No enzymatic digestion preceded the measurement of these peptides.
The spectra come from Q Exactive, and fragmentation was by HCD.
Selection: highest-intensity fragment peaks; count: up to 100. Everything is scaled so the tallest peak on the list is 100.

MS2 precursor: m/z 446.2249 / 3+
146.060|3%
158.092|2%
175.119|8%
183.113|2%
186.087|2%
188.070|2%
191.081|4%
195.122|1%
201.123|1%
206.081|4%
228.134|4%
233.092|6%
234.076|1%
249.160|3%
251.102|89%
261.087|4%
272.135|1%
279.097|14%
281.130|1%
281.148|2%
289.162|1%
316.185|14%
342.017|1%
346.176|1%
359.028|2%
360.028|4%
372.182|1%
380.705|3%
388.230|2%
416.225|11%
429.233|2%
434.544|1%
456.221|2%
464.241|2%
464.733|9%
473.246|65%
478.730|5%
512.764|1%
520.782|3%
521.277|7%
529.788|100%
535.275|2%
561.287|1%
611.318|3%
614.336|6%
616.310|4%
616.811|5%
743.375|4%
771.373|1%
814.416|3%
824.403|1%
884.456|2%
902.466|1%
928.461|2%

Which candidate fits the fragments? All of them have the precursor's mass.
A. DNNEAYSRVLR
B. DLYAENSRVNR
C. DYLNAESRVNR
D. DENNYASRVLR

C = DYLNAESRVNR.

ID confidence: almost certain
Labelled peaks:
- 175.119: y1
- 289.162: y2
- 388.230: y3
- 316.185: y5^2+
- 380.705: y6^2+
- 416.225: y7^2+
- 473.246: y8^2+
- 529.788: y9^2+
- 611.318: y10^2+
- 279.097: b2
- 158.092: y1-17
- 272.135: y2-17
- 614.336: y5-17
- 743.375: y6-17
- 814.416: y7-17
- 928.461: y8-17
- 464.241: y8-18^2+
- 464.733: y8-17^2+
- 520.782: y9-18^2+
- 521.277: y9-17^2+
- 261.087: b2-18
- 251.102: a2
- 186.087: int(NA)
- 228.134: int(LN)